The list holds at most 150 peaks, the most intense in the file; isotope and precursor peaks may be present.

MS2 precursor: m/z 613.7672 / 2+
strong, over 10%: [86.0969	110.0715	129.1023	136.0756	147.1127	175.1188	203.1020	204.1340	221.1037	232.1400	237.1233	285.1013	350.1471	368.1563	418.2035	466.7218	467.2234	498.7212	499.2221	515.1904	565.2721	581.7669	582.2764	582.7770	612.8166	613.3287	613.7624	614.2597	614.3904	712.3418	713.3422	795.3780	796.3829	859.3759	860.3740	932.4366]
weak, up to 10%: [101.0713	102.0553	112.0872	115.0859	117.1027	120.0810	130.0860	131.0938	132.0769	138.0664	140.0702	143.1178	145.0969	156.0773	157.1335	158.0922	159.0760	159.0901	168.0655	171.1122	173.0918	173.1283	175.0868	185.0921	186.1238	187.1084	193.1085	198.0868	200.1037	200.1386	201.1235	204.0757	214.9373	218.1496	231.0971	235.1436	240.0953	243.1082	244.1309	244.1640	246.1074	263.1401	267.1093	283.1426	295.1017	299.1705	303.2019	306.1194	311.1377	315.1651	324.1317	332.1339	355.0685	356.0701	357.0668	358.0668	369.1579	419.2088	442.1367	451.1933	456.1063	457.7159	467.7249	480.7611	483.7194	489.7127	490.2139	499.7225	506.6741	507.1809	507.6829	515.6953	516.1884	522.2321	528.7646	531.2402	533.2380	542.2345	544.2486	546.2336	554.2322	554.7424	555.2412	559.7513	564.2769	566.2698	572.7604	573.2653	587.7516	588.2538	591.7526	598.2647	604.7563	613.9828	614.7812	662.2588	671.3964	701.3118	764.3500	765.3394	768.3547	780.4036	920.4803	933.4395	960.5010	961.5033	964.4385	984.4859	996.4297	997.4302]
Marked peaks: 175.1188: y1; 232.1400: y2; 418.2035: y4; 565.2721: y5; 283.1426: y5^2; 712.3418: y6; 859.3759: y7; 996.4297: y8; 498.7212: y8^2; 231.0971: b2; 368.1563: b3; 515.1904: b4; 662.2588: b5; 158.0922: y1-17; 795.3780: y7-64; 932.4366: y8-64; 466.7218: y8-64^2; 489.7127: y8-18^2; 554.2322: y9-18^2; 350.1471: b3-18; 451.1933: b4-64; 598.2647: b5-64; 203.1020: a2; 581.7669: prec-64^2; 604.7563: prec-18^2; 613.7624: prec^2; 267.1093: EH internal; 285.1013: HM(ox) internal; 102.0553: immonium E; 110.0715: immonium H; 112.0872: immonium R-17; 120.0810: immonium F; 369.1579: b3 M+1; 419.2088: y4 M+1; 467.2234: y8-64^2 M+1; 467.7249: y8-64^2 M+2; 490.2139: y8-18^2 M+1; 499.2221: y8^2 M+1; 499.7225: y8^2 M+2; 614.2597: prec^2 M+1; 713.3422: y6 M+1; 796.3829: y7-64 M+1; 860.3740: y7 M+1; 933.4395: y8-64 M+1; 997.4302: y8 M+1
Potential peptides:
#1 TEHM(ox)FFGEGR	0.99
Calculated mass: 1225.5186 Da | Precursor error: +1.0 ppm | Explained intensity: 65% | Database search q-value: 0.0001 | Observed mass: 1225.520 Da | Order not shown by the fragments: T1-E2, G7-E8

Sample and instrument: Digestion of the proteins employed trypsin.